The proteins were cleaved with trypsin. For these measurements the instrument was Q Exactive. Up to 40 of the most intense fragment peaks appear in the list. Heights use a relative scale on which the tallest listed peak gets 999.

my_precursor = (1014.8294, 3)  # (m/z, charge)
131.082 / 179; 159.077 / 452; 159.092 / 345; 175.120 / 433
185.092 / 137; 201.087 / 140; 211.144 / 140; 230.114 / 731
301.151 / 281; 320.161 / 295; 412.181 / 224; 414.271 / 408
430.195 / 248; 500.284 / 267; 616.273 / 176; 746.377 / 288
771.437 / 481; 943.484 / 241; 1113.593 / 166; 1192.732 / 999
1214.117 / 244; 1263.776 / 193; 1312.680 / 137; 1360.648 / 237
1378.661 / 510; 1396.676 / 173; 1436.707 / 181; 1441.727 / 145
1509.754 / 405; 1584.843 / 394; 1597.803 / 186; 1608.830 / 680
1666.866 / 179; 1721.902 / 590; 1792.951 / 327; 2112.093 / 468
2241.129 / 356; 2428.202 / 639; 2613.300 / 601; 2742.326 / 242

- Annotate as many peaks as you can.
  175.120  y1 +R
500.284  y4 +PID
771.437  y7 +GTL
943.484  y9 +GD
1113.593  y11 +GI
1584.843  y15
1721.902  y16 +H
2112.093  y20
2241.129  y21 +E
1214.117  y22^2 +W
2613.300  y23 +W
2742.326  y24 +E
159.077  b2 +SA
230.114  b3 +A
301.151  b4 +A
430.195  b5 +E
616.273  b6 +W
412.181  b5-H2O
131.082  a2
201.087  int. AE
211.144  int. LP
159.092  imm W

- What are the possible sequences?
  SAAAEWWEGSFVHPFVQGIGDGTLPIDR
Posterior probability: 0.99
Other candidates: nothing close

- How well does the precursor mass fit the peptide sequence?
  The calculated value is m/z 1014.8297, and the resulting error is -0.3 ppm.

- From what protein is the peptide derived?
  Aminopyrimidine aminohydrolase (tenA, P25052), residues 9 to 36.